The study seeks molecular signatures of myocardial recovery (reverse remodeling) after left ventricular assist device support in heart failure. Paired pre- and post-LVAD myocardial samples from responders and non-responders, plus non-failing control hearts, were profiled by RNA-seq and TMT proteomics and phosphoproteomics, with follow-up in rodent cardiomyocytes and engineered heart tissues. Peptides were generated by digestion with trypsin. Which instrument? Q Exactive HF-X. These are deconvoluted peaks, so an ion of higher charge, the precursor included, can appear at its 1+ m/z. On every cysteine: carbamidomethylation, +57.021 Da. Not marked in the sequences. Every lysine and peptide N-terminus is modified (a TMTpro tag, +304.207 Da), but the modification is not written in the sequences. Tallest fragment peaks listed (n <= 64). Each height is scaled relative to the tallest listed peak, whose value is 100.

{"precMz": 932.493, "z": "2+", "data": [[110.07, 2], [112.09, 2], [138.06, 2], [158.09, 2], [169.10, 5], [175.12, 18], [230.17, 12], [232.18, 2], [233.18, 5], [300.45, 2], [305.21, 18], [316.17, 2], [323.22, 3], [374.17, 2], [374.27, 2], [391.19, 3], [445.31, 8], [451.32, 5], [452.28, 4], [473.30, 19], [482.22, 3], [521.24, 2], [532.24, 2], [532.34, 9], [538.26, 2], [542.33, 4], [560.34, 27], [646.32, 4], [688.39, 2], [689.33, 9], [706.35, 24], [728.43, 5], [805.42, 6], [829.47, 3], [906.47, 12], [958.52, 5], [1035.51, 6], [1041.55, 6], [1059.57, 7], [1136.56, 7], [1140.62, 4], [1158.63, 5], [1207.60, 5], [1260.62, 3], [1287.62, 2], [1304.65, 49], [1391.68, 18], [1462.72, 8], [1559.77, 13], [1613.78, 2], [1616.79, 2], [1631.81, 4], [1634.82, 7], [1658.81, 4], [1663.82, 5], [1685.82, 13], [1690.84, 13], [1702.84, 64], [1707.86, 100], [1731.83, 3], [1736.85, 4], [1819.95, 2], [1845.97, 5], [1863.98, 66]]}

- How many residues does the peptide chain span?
  15 residues.

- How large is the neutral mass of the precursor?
  1862.971 Da, calculated as (m/z − 1.00728) × 2.

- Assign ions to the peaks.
  - 175.12: y1 +R
- 391.19: y3 +SE
- 538.26: y4 +F
- 706.35: y6 +PA
- 805.42: y7 +V
- 906.47: y8 +T
- 1035.51: y9 +E
- 1136.56: y10 +T
- 1207.60: y11 +A
- 1304.65: y12 +P
- 1391.68: y13 +S
- 1462.72: y14 +A
- 473.30: b2 +PA
- 560.34: b3 +S
- 728.43: b5 +PA
- 829.47: b6 +T
- 958.52: b7 +E
- 1059.57: b8 +T
- 1158.63: b9 +V
- 158.09: y1-NH3
- 374.17: y3-NH3
- 521.24: y4-NH3
- 689.33: y6-NH3
- 1287.62: y12-NH3
- 542.33: b3-H2O
- 1041.55: b8-H2O
- 1140.62: b9-H2O
- 374.27: a1
- 445.31: a2
- 532.34: a3
- 1863.98: precursor
- 169.10: internal-PA
- 316.17: internal-PAF
- 532.24: internal-PAFSE
- 112.09: imm R-NH3
- 305.21: cleaved tag

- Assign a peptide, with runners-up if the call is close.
  PASPATETVPAFSER, probability 0.99